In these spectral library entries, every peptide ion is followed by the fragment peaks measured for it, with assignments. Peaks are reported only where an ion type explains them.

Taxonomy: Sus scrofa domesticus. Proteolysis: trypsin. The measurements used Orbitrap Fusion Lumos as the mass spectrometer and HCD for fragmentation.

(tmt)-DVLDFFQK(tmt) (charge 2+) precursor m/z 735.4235
120.080 | 1640 "imm F"
230.170 | 9999 "tag ion"
345.197 | 4763 "b1"
376.275 | 3982 "y1"
416.270 | 1708 "a2"
444.265 | 2362 "b2"
487.308 | 514 "y2-NH3"
504.334 | 1367 "y2"
529.354 | 374 "a3"
557.349 | 1494 "b3"
651.402 | 1478 "y3"
672.376 | 7084 "b4"
791.449 | 855 "a5"
798.471 | 2224 "y4"
819.444 | 2151 "b5"
913.497 | 882 "y5"
938.518 | 537 "a6"
966.512 | 1081 "b6"
1026.581 | 682 "y6"
1094.571 | 402 "b7"
1125.649 | 488 "y7"
Estimated confidence: 99%